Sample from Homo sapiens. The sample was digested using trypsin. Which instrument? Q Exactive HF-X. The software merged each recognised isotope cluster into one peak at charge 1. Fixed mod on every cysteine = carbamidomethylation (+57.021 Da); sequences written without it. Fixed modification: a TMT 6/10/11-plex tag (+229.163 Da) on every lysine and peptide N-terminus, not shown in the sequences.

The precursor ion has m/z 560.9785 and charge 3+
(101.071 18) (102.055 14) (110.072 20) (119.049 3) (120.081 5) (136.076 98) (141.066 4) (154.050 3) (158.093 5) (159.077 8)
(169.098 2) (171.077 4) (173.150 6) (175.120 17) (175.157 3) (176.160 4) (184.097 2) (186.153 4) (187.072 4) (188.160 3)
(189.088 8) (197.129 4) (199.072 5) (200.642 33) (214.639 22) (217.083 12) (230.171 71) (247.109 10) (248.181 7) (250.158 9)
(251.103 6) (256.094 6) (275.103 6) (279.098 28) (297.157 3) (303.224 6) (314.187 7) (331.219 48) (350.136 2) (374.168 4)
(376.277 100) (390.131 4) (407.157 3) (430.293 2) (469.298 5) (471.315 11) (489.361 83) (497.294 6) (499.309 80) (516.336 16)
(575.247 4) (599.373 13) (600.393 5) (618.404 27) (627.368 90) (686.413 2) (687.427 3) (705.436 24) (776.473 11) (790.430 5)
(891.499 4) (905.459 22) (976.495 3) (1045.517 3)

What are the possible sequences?
TPAQYDASELK
Confidence: 0.99

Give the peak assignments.
101.071 = imm(Q) | 102.055 = imm(E) | 136.076 = imm(Y) | 141.066 = internal AS-18 | 159.077 = internal AS | 169.098 = internal PA | 187.072 = internal DA | 189.088 = internal SE-28 | 199.072 = internal SE-18 | 217.083 = internal SE | 230.171 = whole tag | 251.103 = internal YD-28 | 279.098 = internal YD | 297.157 = internal PAQ | 303.224 = a1 | 331.219 = b1 | 350.136 = internal YDA | 376.277 = y1 | 407.157 = internal QYD | 471.315 = a3 | 489.361 = y2 | 499.309 = b3 | 575.247 = internal PAQYD | 599.373 = a4 | 600.393 = y3-18 | 618.404 = y3 | 627.368 = b4 | 687.427 = y4-18 | 705.436 = y4 | 776.473 = y5 | 790.430 = b5 | 891.499 = y6 | 905.459 = b6 | 976.495 = b7 | 1045.517 = b8-18

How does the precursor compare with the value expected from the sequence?
Calculation gives m/z 560.9785, hence an error of 0.0 ppm.

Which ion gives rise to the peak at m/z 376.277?
m/z 376.277 is due to y1, that is, the last residue (K), charge 1+.

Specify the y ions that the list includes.
y1, y2, y3, y4, y5 and y6.